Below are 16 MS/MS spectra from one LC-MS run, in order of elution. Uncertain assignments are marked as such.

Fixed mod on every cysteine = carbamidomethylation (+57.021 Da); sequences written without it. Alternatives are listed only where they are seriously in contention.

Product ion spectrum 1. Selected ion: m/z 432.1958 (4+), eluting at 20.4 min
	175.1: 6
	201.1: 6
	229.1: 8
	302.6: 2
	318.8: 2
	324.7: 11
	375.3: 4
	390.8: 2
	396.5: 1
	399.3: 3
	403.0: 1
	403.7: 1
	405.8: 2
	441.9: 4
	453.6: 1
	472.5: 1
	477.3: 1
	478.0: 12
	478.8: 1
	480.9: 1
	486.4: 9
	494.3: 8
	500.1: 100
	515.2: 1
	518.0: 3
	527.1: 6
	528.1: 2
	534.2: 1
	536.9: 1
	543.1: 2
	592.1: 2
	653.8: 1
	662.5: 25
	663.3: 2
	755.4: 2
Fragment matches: no ion series assigned
Sequence: unassigned

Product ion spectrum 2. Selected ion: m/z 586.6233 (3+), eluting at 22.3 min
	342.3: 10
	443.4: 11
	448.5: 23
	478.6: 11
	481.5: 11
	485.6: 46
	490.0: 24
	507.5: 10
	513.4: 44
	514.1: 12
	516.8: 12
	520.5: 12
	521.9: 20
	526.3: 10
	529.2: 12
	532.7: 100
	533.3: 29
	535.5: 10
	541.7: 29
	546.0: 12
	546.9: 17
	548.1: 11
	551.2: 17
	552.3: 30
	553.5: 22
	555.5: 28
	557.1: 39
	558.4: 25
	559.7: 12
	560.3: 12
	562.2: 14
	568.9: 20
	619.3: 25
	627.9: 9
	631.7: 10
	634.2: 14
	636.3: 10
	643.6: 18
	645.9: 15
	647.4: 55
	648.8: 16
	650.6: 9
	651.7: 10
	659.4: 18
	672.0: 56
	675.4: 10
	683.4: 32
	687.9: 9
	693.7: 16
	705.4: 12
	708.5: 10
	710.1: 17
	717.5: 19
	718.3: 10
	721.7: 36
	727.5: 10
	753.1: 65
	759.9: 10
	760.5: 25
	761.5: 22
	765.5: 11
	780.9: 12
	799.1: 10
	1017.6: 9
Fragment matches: no ion series assigned
Sequence: no reliable match

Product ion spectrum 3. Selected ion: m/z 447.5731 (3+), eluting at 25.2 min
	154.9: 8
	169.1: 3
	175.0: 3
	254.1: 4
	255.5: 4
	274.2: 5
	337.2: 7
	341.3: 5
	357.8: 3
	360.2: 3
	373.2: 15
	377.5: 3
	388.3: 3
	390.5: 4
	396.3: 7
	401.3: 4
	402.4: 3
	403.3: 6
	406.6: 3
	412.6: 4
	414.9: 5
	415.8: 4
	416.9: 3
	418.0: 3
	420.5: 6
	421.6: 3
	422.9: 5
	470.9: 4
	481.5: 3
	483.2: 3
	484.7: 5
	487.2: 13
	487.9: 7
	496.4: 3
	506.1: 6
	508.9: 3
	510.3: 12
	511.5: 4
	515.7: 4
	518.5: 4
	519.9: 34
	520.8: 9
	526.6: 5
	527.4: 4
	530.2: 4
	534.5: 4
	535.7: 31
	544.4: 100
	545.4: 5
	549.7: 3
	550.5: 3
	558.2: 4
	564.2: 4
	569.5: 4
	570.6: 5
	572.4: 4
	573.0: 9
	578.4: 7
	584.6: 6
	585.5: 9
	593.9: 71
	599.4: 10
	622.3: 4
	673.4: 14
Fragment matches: no ion series assigned
Sequence: not identified

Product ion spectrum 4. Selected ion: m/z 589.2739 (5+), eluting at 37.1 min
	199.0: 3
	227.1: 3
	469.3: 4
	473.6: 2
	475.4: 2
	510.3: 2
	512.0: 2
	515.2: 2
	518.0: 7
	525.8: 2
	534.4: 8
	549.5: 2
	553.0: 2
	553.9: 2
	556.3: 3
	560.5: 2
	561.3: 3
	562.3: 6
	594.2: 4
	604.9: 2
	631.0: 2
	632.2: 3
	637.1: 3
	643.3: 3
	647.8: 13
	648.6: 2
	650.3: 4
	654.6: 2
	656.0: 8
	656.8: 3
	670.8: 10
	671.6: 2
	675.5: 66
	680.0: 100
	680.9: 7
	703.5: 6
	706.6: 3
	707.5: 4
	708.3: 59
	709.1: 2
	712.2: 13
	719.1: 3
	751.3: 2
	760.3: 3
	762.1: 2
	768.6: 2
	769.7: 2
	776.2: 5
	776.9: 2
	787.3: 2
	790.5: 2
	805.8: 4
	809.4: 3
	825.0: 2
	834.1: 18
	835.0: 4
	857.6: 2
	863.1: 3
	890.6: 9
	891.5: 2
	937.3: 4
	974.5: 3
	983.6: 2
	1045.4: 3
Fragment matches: 680.0 y_18^3+; 708.3 b_20^3+; 834.1 y_14^2+; 712.2 y_19^3+; 890.6 y_15^2+; 809.4 b_8; 227.1 b_2; 983.6 y_17^2+; 510.3 b_5-H2O
Sequence: ILEGDHGSPAGEIDDEDKDKDETETVK
Match confidence: probable
Mods: none
Explained intensity: 45%
Protein: Pericentriolar material 1 protein (Pcm1, Q9R0L6)

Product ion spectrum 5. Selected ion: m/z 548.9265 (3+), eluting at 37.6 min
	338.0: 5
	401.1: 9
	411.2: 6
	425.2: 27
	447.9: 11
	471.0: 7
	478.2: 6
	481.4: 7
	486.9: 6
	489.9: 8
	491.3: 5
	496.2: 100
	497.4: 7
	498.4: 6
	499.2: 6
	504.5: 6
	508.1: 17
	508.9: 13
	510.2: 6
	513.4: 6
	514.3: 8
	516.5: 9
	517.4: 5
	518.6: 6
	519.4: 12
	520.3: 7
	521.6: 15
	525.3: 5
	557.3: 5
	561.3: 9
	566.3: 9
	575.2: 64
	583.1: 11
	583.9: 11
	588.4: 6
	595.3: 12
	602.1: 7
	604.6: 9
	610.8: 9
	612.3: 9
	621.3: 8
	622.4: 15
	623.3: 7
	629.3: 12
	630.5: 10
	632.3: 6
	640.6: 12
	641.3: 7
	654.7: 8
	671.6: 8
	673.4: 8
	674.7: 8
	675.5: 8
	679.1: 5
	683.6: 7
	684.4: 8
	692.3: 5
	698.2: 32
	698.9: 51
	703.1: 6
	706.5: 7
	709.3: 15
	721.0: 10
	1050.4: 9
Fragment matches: no ion series assigned
Sequence: no peptide assigned

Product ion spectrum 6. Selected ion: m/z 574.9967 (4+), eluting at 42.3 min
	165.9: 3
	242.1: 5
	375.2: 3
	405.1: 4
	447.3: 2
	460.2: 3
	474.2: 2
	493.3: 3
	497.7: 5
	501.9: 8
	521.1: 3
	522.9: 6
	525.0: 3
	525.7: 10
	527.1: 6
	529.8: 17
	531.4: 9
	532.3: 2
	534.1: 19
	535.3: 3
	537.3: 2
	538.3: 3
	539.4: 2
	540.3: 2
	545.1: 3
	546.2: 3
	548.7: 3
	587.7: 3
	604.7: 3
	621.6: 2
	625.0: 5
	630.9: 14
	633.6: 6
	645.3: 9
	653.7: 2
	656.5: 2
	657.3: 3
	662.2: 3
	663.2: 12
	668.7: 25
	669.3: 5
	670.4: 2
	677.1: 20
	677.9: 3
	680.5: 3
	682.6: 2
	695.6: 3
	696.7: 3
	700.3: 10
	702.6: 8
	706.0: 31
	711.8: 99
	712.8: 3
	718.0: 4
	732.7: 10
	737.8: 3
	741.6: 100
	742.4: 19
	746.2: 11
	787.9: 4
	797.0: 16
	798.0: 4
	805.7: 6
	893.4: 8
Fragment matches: no ion series assigned
Sequence: not identified

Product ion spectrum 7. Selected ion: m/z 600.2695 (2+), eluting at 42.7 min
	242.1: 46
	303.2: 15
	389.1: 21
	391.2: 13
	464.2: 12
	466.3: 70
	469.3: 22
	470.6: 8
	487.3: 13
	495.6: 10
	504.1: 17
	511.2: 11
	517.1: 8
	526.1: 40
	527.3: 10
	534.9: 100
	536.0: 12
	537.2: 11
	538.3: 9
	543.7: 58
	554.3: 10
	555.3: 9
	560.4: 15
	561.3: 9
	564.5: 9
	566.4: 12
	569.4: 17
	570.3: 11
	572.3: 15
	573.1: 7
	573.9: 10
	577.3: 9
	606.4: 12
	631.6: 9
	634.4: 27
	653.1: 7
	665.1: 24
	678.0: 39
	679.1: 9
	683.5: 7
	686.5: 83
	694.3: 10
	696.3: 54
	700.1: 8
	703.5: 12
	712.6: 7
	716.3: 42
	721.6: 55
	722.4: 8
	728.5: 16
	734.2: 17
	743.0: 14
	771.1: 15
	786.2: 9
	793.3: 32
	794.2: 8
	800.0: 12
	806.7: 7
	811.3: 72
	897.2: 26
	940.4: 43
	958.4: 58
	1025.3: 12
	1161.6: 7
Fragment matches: 811.3 y_6; 466.3 y_3; 543.7 y_8^2+; 958.4 y_7; 696.3 y_5; 242.1 b_2; 716.3 b_6-H2O; 897.2 b_7; 389.1 b_3; 734.2 b_6; 504.1 b_4; 303.2 y_2; 1025.3 b_8; 470.6 y_7-H2O^2+
Sequence: [+42.0106]-AQFDTEYQR
Match confidence: probable
Mods: acetylation on the N-terminus
Explained intensity: 37%

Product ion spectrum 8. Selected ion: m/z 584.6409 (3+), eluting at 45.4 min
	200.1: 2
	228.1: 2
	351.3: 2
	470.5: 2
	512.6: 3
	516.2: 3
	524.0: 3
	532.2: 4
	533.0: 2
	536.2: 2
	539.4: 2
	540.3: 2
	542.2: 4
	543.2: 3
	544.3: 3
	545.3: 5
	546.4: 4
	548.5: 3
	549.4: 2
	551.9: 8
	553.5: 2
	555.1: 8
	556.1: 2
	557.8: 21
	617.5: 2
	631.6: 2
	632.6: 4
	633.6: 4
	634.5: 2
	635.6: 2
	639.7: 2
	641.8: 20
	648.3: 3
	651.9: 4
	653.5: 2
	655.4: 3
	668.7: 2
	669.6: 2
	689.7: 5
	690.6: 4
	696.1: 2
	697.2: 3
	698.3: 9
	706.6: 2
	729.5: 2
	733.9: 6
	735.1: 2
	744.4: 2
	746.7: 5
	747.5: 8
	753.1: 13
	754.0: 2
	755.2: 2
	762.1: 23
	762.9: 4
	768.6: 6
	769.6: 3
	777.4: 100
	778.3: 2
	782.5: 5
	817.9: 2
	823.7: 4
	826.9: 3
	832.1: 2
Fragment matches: no ion series assigned
Sequence: unidentified

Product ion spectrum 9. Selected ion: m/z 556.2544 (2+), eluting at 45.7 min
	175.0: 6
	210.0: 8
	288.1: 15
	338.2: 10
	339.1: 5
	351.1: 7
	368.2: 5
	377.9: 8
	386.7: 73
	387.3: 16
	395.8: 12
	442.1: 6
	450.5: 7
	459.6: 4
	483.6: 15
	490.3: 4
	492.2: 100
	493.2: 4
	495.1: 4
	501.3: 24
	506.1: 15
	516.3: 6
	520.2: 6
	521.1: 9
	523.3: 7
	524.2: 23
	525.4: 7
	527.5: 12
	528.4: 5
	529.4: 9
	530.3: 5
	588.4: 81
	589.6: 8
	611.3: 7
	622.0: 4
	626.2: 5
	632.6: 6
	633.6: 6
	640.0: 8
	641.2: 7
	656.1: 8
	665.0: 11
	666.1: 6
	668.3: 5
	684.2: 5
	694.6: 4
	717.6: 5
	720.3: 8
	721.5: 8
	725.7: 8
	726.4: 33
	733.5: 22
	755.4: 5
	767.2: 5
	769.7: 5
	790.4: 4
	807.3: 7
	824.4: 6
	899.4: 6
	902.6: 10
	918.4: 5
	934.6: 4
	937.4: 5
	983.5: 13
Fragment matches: 588.4 b_6; 726.4 y_6; 501.3 b_5; 524.2 y_4; 338.2 y_2; 521.1 y_9^2+; 611.3 y_5; 175.0 y_1; 937.4 b_9; 368.2 b_4-H2O
Sequence: ATVNDSGEYR
Match confidence: confident
Mods: none
Explained intensity: 26%

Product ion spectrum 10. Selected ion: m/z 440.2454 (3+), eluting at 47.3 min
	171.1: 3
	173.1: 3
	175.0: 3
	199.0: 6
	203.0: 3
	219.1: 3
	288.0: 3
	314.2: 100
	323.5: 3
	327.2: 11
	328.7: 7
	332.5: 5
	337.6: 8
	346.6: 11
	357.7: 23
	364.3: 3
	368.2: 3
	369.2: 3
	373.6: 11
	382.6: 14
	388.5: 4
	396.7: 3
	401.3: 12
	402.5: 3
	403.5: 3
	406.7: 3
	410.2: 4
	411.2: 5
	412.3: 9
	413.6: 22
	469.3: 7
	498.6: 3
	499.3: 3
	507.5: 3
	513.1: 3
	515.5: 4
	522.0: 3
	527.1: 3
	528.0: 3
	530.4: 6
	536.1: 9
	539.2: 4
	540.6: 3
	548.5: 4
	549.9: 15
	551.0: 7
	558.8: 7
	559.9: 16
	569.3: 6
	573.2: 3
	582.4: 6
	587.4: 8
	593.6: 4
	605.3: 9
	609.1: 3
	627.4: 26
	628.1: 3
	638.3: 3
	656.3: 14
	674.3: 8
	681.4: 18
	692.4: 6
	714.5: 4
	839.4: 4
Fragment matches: 314.2 y_5^2+; 627.4 y_5; 357.7 y_6^2+; 549.9 y_10-H2O^2+; 401.3 y_3; 346.6 b_7^2+; 605.3 b_6; 674.3 b_7-H2O; 558.8 y_10^2+; 530.4 y_4; 692.4 b_7; 714.5 y_6; 203.0 b_2
Sequence: TTTTSLSPELIR
Match confidence: confident
Mods: none
Explained intensity: 44%

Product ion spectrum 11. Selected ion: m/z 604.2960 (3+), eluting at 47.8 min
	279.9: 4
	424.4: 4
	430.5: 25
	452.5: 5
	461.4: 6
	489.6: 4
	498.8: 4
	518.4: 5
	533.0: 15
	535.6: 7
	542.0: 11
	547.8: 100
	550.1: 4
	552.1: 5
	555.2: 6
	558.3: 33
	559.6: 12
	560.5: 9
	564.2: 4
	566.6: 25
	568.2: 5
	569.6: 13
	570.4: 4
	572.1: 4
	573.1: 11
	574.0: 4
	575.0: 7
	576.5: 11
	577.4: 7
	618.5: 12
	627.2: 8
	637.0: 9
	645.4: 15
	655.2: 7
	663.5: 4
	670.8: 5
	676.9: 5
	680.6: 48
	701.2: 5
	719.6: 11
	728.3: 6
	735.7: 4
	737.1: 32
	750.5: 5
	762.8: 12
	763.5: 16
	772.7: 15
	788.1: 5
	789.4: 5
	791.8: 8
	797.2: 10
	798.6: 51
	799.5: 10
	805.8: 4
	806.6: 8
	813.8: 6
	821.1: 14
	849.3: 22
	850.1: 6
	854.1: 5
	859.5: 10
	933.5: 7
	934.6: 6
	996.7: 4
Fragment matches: no ion series assigned
Sequence: none found

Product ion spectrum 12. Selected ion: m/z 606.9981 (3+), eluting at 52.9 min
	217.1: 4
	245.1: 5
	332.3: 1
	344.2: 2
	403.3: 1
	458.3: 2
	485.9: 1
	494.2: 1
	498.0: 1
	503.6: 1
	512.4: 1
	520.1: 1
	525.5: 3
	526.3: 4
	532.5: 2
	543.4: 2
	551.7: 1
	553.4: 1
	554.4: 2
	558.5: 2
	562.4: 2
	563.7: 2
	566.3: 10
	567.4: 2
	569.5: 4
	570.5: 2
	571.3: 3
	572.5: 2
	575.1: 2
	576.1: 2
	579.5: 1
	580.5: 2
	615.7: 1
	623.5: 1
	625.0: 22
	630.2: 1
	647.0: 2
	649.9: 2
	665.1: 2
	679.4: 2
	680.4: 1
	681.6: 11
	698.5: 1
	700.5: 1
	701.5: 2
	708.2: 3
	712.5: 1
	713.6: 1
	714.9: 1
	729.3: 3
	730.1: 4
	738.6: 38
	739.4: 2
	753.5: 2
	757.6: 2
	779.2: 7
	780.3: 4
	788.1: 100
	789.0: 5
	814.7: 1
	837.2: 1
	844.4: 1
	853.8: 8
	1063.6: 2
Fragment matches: 788.1 y_15^2+; 738.6 y_14^2+; 625.0 y_12^2+; 681.6 y_13^2+; 566.3 y_5; 853.8 y_16^2+; 245.1 b_2; 217.1 a_2; 571.3 b_5; 679.4 y_6; 1063.6 y_10; 567.4 y_5 isotope
Sequence: LMVNLGKGPETLYAGQK
Match confidence: confident
Mods: none
Explained intensity: 66%

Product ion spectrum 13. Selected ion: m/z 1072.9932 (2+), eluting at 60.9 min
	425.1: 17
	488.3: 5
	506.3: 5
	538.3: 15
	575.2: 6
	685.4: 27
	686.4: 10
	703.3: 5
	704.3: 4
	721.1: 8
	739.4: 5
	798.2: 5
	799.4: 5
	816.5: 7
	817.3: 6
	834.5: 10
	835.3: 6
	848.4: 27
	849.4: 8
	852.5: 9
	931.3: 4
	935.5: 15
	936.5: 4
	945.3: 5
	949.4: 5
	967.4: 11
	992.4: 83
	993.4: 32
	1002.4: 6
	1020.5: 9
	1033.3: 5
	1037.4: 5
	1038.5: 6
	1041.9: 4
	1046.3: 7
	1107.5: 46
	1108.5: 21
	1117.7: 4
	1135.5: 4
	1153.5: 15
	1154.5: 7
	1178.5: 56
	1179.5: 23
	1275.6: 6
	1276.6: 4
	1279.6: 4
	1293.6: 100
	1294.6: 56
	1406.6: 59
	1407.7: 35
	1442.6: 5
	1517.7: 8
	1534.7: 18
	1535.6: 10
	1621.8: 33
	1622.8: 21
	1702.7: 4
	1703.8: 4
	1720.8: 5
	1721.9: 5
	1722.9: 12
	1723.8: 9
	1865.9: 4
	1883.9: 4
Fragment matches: no ion series assigned
Sequence: none found

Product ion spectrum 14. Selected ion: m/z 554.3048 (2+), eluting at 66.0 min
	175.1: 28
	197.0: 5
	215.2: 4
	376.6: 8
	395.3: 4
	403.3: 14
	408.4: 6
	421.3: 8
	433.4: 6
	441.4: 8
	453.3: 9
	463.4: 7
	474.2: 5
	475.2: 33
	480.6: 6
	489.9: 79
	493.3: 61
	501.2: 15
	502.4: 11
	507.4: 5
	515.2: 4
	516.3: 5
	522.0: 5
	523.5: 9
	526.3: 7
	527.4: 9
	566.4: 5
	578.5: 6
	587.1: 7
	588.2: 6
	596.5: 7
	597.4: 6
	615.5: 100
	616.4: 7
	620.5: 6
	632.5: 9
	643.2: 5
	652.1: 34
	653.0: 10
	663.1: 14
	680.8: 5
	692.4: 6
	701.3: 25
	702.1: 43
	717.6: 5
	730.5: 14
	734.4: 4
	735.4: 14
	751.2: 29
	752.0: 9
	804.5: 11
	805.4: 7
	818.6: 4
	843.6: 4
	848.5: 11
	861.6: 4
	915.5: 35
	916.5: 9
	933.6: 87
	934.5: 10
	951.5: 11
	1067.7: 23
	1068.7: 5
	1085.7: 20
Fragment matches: no ion series assigned
Sequence: no peptide assigned

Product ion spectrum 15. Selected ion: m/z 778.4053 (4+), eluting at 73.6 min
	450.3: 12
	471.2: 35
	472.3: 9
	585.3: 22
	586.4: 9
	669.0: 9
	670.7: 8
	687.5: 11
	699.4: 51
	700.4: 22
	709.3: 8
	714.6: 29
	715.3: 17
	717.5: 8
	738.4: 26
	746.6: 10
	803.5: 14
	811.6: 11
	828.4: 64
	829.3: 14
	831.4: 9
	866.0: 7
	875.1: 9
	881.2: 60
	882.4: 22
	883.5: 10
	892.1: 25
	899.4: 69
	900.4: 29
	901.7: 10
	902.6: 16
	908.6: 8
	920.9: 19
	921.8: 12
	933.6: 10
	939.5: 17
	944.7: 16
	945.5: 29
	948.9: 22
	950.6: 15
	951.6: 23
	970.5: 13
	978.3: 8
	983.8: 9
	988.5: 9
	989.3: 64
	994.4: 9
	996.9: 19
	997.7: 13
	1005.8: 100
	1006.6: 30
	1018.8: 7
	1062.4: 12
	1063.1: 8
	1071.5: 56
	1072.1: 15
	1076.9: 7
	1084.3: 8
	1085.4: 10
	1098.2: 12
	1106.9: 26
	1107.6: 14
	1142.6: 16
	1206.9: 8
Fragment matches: 1005.8 b_18^2+; 899.4 y_8; 828.4 y_7; 1071.5 b_19^2+; 699.4 y_6; 471.2 y_4; 900.4 y_8 isotope; 1106.9 b_20^2+; 892.1 b_16^2+; 882.4 y_8-NH3; 585.3 y_5; 700.4 y_6 isotope; 920.9 y_17^2+; 939.5 b_17-H2O^2+; 1107.6 b_10; 829.3 y_7 isotope; 970.5 y_9; 450.3 y_8^2+; 687.5 b_6; 883.5 y_8-NH3 isotope; 831.4 b_8; 586.4 y_5 isotope; 472.3 y_4 isotope; 1206.9 b_22^2+
Sequence: LFQGQLSGLYYDGLKVLNMAAENNPNIK
Match confidence: confident
Mods: none
Explained intensity: 51%

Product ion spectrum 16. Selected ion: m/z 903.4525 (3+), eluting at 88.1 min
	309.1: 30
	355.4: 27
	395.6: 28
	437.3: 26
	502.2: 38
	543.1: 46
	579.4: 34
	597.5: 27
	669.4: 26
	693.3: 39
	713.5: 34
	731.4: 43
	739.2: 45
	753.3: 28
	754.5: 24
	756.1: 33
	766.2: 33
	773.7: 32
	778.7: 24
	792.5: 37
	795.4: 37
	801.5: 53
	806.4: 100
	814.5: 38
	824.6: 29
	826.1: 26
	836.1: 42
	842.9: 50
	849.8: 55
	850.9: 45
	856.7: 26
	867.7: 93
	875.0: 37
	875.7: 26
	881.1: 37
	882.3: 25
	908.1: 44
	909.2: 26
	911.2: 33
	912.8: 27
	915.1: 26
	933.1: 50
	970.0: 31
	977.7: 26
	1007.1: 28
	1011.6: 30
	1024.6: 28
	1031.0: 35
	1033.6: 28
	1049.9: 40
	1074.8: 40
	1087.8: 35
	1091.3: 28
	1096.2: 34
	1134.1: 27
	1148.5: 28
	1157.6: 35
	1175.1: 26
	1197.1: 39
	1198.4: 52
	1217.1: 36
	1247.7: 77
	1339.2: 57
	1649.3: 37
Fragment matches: no ion series assigned
Sequence: none found

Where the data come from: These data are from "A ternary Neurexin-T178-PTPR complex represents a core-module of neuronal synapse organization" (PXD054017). Organisms in this study: Mus musculus and Rattus norvegicus. The protease here was trypsin. Fragment masses are of low resolution, good to about 0.5 m/z.